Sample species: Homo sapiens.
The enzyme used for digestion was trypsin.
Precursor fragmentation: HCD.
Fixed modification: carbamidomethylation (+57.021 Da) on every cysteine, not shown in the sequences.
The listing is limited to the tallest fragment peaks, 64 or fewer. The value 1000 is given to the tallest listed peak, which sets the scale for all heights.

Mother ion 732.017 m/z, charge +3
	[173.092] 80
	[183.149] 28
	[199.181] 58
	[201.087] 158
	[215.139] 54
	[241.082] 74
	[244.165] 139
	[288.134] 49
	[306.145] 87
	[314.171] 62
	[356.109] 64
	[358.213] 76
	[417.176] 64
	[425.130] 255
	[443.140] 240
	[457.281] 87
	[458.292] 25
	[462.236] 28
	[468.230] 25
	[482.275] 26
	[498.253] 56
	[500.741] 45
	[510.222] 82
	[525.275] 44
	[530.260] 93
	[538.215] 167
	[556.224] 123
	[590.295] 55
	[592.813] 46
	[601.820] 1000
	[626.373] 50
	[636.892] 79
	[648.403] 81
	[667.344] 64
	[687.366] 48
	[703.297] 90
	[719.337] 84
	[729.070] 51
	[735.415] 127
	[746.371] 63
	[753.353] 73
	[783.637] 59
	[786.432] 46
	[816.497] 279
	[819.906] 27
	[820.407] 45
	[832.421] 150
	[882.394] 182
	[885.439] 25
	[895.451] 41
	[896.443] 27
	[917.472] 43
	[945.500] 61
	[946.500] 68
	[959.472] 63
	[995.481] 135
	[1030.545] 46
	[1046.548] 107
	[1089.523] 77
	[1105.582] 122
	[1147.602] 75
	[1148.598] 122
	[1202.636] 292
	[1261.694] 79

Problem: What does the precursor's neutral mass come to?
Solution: The neutral mass is 2193.029 Da, from (m/z − 1.00728) × 3.

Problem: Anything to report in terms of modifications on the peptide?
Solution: Yes. Modification entry: cyclisation to pyroglutamate on the N-terminus.

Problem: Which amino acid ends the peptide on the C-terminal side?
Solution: K (lysine).

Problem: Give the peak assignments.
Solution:
244.17,y2 +PK
525.28,y5 +GSH
735.42,y7 +PI
895.45,y8 +C
1105.58,y10 +PL
1202.64,y11 +P
601.82,y11 2+
667.34,y12 2+ +M
746.37,y14 2+ +AS
819.91,y15 2+ +F
241.08,b2 +[-17.0265]-QE
356.11,b3 +D
443.14,b4 +S
556.22,b5 +L
703.30,b6 +F
592.81,y11-H2O 2+
425.13,b4-H2O
538.22,b5-H2O
288.13,internal FAS-H2O
306.15,internal FAS
468.23,internal PPLC
820.41,y15 2+ isotope

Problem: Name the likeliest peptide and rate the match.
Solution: [-17.0265]-QEDSLFASMPPLCPIGSHPK (prob. 0.99)
Probably mixed in: AELTTLLEQWEK (2+), giving b2 201.09, b3 314.17, y3 462.24, y4 590.30, y5 719.34, y6 832.42, y7 945.50, y8 1046.55, y9 1147.60